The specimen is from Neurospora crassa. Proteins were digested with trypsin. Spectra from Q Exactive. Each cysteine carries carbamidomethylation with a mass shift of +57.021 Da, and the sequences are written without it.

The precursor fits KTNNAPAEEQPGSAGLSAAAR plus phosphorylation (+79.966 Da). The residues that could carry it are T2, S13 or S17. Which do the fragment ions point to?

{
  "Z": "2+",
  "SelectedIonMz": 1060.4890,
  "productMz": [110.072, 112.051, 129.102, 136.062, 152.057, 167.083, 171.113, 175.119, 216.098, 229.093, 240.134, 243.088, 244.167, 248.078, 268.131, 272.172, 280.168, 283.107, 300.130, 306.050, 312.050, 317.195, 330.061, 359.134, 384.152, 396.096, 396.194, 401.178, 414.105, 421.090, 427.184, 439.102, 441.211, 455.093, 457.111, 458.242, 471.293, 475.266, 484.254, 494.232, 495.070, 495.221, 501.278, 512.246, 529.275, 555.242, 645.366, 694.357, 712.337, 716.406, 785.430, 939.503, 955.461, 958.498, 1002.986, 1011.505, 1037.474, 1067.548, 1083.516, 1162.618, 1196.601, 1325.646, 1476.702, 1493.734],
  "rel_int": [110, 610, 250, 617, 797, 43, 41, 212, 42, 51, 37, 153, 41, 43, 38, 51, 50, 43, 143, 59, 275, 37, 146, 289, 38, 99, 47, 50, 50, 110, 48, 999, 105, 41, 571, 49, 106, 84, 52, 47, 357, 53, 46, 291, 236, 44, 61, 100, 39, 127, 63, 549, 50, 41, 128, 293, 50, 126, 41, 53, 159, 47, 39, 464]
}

The modification is on S13: KTNNAPAEEQPGS(+79.97)AGLSAAAR. Supporting ion data: y5 at 475.266, y7 at 645.366 and y8 at 716.406. Fit: S13, not S17. b5 at 529.275, b9 at 955.461 and y11 at 1037.474 will fit S13 but will not fit T2.

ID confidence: near certain
Peaks accounted for: 939.503 y11-H3PO4, 1493.734 y16-H3PO4, 1011.505 parent-H3PO4^2, 512.246 b5-NH3, 529.275 b5, 175.119 y1, 1196.601 y13-H3PO4, 300.130 internal NNA, 716.406 y8, 1067.548 y12-H3PO4, 441.211 b4-NH3, 475.266 y5, 785.430 y9-H3PO4, 645.366 y7, 1037.474 y11, 401.178 internal TNNA, 955.461 b9, 458.242 b4, 427.184 internal PAEE, 1325.646 y14-H3PO4, 501.278 a5, 555.242 internal PAEEQ, 1083.516 b10, 240.134 internal APA, 317.195 y3